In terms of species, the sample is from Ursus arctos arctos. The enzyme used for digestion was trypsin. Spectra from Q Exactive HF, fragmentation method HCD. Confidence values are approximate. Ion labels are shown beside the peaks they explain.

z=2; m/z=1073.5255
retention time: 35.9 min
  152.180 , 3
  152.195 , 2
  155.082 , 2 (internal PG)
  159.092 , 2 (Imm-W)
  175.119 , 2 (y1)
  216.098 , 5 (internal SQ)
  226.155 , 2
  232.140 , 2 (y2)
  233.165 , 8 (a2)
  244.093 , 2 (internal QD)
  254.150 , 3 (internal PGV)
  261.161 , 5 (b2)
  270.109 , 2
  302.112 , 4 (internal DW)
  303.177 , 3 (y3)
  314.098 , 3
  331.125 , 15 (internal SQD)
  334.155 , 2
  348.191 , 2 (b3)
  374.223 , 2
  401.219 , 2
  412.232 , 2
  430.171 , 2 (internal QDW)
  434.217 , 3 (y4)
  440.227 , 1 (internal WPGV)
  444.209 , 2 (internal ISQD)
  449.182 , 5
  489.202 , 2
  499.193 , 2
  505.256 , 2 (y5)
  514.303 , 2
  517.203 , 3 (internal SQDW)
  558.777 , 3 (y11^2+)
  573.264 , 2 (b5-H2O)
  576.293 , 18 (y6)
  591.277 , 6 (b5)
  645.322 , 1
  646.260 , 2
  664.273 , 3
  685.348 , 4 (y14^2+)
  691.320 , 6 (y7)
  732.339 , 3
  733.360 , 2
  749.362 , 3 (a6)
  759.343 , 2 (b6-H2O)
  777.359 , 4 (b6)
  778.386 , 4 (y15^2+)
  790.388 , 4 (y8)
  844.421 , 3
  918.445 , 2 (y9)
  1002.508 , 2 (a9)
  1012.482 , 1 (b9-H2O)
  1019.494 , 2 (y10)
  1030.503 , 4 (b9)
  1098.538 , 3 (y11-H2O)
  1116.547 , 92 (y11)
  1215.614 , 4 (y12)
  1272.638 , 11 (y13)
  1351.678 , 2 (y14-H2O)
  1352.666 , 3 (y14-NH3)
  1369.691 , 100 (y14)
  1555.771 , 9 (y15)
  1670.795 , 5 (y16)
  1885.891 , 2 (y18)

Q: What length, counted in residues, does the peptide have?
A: 20 residues.

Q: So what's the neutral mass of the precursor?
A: 2145.036 Da, from (m/z − 1.00728) × 2.

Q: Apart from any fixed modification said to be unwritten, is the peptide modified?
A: None.

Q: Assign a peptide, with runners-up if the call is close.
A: FISQDWPGVPTQVDAAMAGR
Est. probability: 99%